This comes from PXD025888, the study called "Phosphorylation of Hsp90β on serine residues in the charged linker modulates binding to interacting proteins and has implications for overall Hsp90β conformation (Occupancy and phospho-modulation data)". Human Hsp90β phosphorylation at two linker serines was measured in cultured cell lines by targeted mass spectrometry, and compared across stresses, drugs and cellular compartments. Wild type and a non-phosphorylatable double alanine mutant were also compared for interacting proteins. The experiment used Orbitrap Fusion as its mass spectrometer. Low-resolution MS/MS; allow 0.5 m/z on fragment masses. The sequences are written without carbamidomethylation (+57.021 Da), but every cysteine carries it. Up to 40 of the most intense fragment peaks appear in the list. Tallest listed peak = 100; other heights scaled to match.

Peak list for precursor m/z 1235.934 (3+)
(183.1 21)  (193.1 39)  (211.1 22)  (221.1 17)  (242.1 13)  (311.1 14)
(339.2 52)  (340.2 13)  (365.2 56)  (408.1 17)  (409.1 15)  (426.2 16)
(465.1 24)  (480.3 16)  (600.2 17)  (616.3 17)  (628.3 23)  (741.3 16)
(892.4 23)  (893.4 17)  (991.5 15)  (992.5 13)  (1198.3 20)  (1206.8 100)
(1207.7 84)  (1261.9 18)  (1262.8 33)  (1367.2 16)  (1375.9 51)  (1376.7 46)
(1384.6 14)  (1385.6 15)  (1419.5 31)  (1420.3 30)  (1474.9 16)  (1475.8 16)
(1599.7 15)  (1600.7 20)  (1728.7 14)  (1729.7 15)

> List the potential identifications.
{"GYEDYLQSPLQPLMDNLESQTYEVFEK(+8)DPIK(+8)": 0.99}

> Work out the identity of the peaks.
- y3 +PIK(+8), 365.2
- y3++, 183.1
- y4 +D, 480.3
- y5 +K(+8), 616.3
- y7 +FE, 892.4
- y8 +V, 991.5
- y11 +TYE, 1384.6
- y13 +SQ, 1599.7
- y14 +E, 1728.7
- y20++, 1206.8
- y23++ +PLQ, 1375.9
- y24++ +S, 1419.5
- b2 +GY, 221.1
- b4 +ED, 465.1
- b5 +Y, 628.3
- b6 +L, 741.3
- y21-H2O++, 1261.9
- a2, 193.1
- a5, 600.2
- y7 isotope, 893.4
- y14 isotope, 1729.7

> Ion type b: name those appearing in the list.
b2, b4, b5 and b6.

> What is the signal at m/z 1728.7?
mz=1728.7; ion=y14; description=the last 14 residues (ESQTYEVFEKDPIK), charge 1+

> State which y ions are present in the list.
y3, y4, y5, y7, y8, y11, y13, y14, y20, y23 and y24.

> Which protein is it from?
Protein arginine N-methyltransferase 5 (PRMT5, O14744), residues 303 to 333.